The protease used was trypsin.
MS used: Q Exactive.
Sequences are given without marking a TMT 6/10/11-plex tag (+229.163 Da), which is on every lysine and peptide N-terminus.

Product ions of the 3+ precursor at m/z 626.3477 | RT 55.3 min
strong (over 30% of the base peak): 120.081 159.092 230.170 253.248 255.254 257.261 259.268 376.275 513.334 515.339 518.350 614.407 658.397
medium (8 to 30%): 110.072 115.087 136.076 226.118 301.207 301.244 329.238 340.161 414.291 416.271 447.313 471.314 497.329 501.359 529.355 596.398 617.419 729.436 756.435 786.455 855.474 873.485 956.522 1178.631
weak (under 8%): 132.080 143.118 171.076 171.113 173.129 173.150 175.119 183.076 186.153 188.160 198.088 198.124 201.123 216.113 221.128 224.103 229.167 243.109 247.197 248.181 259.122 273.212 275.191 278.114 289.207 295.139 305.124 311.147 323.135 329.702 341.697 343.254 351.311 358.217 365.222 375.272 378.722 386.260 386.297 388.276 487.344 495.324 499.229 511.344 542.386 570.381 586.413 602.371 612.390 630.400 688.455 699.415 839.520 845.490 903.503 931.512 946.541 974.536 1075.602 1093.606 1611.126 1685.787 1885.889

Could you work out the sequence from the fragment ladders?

Since the precursor at m/z 626.3477 has charge 3+, its neutral mass is 1876.021 Da.

y ladder (C-terminus first), start = water + proton (19.018):
y1 376.275: +357.257 = K(+229.16)
y2 513.334: +137.059 = H
y3 699.415: +186.081 = W
y4 756.435: +57.020 = G
y5 903.503: +147.068 = F
Gap from the last y ion to MH+: 973.53 = residues not identified by this step

From the N-terminus, the b series, with one proton (1.007) as its origin:
b1 329.238: +328.231 = V with the terminal +229.16
b2 416.271: +87.033 = S
b3 529.355: +113.084 = L/I
b4 658.397: +129.042 = E
b5 729.436: +71.039 = A
b6 786.455: +57.019 = G
b7 873.485: +87.030 = S
b8 974.536: +101.051 = T
b10 1178.631: +204.095 = possibly F + G (order not shown)
Subtracting water and the last b ion from MH+: 680.39 = residues not identified by this step

Peptide: VSIEAGSTFGWHK | calculated mass: 1876.025 Da. The steps do not tell L from I, so the letters chosen there are not shown by the ladders.

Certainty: very high
What each peak is: {"376.275": "y1 +K", "513.334": "y2 +H", "699.415": "y3 +W", "756.435": "y4 +G", "378.722": "y4²⁺", "903.503": "y5 +F", "329.238": "b1 +V", "416.271": "b2 +S", "529.355": "b3 +I", "658.397": "b4 +E", "729.436": "b5 +A", "786.455": "b6 +G", "873.485": "b7 +S", "974.536": "b8 +T", "1178.631": "b10 +FG", "495.324": "y2-H2O", "341.697": "y3-NH3²⁺", "511.344": "b3-H2O", "855.474": "b7-H2O", "956.522": "b8-H2O", "301.244": "a1", "388.276": "a2", "501.359": "a3", "630.400": "a4", "845.490": "a7", "946.541": "a8", "173.129": "internal SI-CO", "201.123": "internal SI", "110.072": "imm(H)", "120.081": "imm(F)", "159.092": "imm(W)", "230.170": "intact tag"}